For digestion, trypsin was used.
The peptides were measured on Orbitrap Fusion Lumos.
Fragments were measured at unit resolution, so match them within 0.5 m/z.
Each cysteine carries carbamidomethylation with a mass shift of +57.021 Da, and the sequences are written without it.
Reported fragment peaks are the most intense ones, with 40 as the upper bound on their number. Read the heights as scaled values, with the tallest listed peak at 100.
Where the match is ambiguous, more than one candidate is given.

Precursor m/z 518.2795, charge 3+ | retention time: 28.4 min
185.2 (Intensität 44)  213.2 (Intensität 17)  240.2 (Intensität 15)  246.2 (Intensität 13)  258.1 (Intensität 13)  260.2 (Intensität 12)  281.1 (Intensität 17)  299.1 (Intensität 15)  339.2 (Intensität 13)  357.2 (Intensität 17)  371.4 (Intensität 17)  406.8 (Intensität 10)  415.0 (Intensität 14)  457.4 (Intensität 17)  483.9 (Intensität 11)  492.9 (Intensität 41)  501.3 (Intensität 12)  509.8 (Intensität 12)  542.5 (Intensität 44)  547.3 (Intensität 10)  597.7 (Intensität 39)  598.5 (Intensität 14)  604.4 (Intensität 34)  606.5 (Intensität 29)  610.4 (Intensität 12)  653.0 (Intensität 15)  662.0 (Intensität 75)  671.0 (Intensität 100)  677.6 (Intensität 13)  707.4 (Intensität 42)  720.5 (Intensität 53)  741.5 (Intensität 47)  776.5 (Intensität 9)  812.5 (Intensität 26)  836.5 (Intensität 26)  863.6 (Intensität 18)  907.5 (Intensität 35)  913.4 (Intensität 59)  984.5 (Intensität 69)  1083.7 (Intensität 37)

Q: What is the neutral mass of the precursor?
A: (m/z − 1.00728) × 3 = 1551.817 Da.

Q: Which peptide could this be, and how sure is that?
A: IVEQVATAHGWSVR
Estimated confidence: secure, 99%

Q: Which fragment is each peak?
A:
547.3 y4+
604.4 y5+
913.4 y8+
457.4 y8++
984.5 y9+
492.9 y9++
1083.7 y10+
542.5 y10++
606.5 y11++
671.0 y12++
720.5 y13++
213.2 b2+
483.9 y9-H2O++
662.0 y12-H2O++
185.2 a2+
371.4 b7++ or y6++
406.8 y7++ or b8++
741.5 y6+ or b7+
812.5 y7+ or b8+

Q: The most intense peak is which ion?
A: Identity of m/z 671.0: y12++ - the last 12 residues (EQVATAHGWSVR), charge 2+.